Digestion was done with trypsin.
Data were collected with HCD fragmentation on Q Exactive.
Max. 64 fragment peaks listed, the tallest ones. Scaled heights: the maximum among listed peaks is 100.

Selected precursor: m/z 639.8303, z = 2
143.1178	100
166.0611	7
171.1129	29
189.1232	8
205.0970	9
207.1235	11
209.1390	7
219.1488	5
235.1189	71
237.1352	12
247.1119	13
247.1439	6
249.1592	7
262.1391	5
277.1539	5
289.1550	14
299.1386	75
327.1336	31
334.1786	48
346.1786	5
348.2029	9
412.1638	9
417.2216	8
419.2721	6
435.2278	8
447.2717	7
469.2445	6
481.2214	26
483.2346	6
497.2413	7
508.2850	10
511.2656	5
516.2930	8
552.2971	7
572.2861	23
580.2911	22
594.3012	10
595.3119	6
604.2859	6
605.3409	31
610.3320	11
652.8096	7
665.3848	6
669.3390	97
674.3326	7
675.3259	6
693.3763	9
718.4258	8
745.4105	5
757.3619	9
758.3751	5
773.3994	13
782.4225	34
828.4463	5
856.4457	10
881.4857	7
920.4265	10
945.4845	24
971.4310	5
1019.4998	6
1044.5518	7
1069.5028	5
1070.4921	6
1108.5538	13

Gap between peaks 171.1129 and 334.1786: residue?
That is a gap of 163.0657, so it matches tyrosine (Y) (residue mass 163.0633).

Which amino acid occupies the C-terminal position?
Alanine, i.e. A.

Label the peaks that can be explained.
189.1232: y2 +VA; 435.2278: y4 +VM(ox); 572.2861: y5 +H; 669.3390: y6 +P; 782.4225: y7 +L; 945.4845: y8 +Y; 1108.5538: y9 +Y; 171.1129: b2 +GI; 334.1786: b3 +Y; 497.2413: b4 +Y; 610.3320: b5 +L; 595.3119: b10++; 508.2850: y5-CH4SO; 605.3409: y6-CH4SO; 718.4258: y7-CH4SO; 881.4857: y8-CH4SO; 1044.5518: y9-CH4SO; 143.1178: a2; 469.2445: a4; 207.1235: PH-CO internal; 209.1390: HV-CO internal; 235.1189: PH internal; 237.1352: HV internal; 247.1119: VM(ox) internal; 249.1592: IY-CO internal; 277.1539: IY internal; 299.1386: YY-CO internal; 327.1336: YY internal; 346.1786: VM(ox)V internal; 348.2029: LPH internal; 447.2717: LPHV internal; 481.2214: PHVM(ox) internal; 511.2656: YLPH internal; 580.2911: PHVM(ox)V internal

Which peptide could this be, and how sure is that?
GIYYLPHVM(ox)VA
Assignment confidence: firm, 99%

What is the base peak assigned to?
You are looking at a2 at m/z 143.1178, which corresponds to the first 2 residues (GI), charge 1+, minus CO.

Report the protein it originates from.
Methanol methyltransferase corrinoid protein (MMINT_02810, R9T4P1, Methanomassiliicoccus intestinalis), residues 117 to 127 (not unique: other genes encoding it, 3).